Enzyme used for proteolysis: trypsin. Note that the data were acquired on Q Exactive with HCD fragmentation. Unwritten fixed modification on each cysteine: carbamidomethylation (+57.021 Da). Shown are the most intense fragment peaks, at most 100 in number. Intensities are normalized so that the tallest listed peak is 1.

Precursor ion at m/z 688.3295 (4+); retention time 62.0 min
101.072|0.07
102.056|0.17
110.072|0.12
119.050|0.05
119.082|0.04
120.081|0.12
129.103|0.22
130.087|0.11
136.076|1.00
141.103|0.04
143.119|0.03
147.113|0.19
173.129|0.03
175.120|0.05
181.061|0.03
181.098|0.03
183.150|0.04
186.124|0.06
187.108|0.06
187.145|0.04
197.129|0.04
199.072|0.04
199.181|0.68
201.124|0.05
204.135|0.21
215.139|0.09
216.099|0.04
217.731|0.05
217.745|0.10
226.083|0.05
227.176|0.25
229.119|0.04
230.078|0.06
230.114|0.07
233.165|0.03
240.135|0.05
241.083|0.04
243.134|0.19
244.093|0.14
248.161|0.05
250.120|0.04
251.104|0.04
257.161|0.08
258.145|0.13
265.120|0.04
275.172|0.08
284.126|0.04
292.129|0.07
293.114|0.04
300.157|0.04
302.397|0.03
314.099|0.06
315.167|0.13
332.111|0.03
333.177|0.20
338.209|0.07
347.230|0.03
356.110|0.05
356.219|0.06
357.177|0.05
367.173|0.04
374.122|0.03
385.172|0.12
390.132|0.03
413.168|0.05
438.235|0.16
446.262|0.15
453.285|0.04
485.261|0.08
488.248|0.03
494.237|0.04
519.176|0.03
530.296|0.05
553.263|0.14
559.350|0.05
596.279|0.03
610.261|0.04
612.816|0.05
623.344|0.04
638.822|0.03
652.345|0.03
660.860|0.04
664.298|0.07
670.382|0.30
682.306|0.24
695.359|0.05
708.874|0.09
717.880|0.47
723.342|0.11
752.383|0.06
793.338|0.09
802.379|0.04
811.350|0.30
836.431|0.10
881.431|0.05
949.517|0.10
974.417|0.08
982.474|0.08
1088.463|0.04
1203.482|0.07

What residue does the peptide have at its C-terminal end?
It is lysine (K).

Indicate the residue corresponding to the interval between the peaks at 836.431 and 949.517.
The gap comes to 113.086. The residue that fits is leucine or isoleucine (L/I), residue mass 113.084.

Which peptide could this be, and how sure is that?
LLTQHENIK[GG]NEIDNYEEDYQK, confident

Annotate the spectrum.
101.072 -> imm Q, 102.056 -> imm E, 110.072 -> imm H, 129.103 -> y1-18, 130.087 -> y1-17, 136.076 -> imm Y, 147.113 -> y1, 187.145 -> int. LT-28, 197.129 -> int. LT-18, 199.181 -> a2, 201.124 -> int. ID-28, 215.139 -> int. LT, 216.099 -> int. EN-28, 226.083 -> int. EN-18, 227.176 -> b2, 229.119 -> int. ID, 230.078 -> int. DN, 230.114 -> int. TQ, 243.134 -> int. EI, 244.093 -> int. EN, 257.161 -> y2-18, 258.145 -> y2-17, 265.120 -> int. YE-28, 275.172 -> y2, 292.129 -> int. YQ, 293.114 -> int. YE, 356.110 -> int. EED-18, 357.177 -> int. ENI, 367.173 -> int. TQH, 374.122 -> int. EED, 438.235 -> y3, 494.237 -> int. HENI, 553.263 -> y4, 664.298 -> y5-18, 682.306 -> y5, 708.874 -> b11-18^2+, 717.880 -> b11^2+, 793.338 -> y6-18, 811.350 -> y6, 836.431 -> b7, 949.517 -> b8, 974.417 -> y7, 1088.463 -> y8, 1203.482 -> y9